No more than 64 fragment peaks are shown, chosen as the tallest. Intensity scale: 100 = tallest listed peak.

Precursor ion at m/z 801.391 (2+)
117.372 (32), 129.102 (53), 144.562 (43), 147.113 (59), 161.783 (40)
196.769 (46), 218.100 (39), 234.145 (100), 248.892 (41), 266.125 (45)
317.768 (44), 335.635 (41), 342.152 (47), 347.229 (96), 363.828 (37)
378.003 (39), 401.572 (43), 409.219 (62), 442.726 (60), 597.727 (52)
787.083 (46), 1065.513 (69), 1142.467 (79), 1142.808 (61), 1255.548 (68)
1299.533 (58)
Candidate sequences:
- VTAHQLC(+57.02)DC(+57.02)GIISK | 90%
Modified residues: carbamidomethylation on C7 and carbamidomethylation on C9 | Formula: C66H112N20O22S2 | Monoisotopic mass: 1600.7701 Da | Bond coverage: 6 of 13 | Source protein: Desmoplakin a (LOC127373778, A0A8C4HWH1) | Protein's organism: Dicentrarchus labrax | Observed mass: 1600.767 Da | Residues the ladder does not order: V1-H4, L6-G10
Ion assignments: 147.113 y1, 234.145 y2, 347.229 y3, 1065.513 y9, 409.219 b4, 1142.467 b10, 1255.548 b11, 129.102 y1-H2O

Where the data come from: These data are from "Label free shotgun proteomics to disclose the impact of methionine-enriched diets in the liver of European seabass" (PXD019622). Organism: Dicentrarchus labrax. Sample conditions: material: liver; time: 85 days of feeding. Peptides were generated by digestion with trypsin. The mass spectrometer used for acquisition was Q Exactive.